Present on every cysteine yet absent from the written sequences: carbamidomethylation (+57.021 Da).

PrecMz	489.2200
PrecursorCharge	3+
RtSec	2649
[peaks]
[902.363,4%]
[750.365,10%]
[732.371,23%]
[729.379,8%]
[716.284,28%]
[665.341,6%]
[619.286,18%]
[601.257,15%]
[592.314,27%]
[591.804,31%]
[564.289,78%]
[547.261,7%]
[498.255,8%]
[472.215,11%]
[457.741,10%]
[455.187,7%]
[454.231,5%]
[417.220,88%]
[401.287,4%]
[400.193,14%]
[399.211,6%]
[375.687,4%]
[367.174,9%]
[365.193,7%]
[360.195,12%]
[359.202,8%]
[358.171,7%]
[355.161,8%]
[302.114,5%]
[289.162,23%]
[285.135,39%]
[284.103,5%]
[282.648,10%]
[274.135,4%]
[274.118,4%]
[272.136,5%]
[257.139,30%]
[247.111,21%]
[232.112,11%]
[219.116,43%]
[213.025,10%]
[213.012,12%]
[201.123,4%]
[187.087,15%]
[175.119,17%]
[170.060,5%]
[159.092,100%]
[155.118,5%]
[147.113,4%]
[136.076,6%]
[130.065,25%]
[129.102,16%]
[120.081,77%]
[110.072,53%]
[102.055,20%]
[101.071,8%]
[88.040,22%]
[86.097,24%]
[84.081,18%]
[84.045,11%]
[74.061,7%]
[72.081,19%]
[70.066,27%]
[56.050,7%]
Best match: KGGDNEDWFQNR - confident, 99%
Calculated mass: 1464.6382 Da | Matched intensity: 52% | Backbone bonds with an ion: 8 of 11 | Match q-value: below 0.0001 | Protein: Fatty acid synthase subunit alpha, fungi type (CNAG_02100, J9VSX5) | Residues: 1044-1055 | Species: Cryptococcus neoformans
Labelled peaks: imm E-18 84.045, imm K-17 84.081, imm D 88.040, imm Q 101.071, imm E 102.055, imm F 120.081, imm W 159.092, y1 175.119, y2-17 272.136, int. DW-28 274.118, y4-17^2+ 274.135, y4^2+ 282.648, y2 289.162, int. DW 302.114, b4 358.171, y5-17^2+ 367.174, y5^2+ 375.687, y3-18 399.211, y3-17 400.193, y3 417.220, b5-17 455.187, b5 472.215, y4-17 547.261, y4 564.289, b6 601.257, b7 716.284, y5 750.365, b8 902.363

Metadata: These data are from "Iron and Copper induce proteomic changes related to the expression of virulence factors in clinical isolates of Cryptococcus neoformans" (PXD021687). Sample source (organism): Cryptococcus neoformans VNI. Experimental condition: strain: clinical isolate 2807 (VNI); material: cytoplasmic protein extract of yeast cells; medium: minimal medium. Proteolysis: trypsin. Data acquired on Q Exactive HF.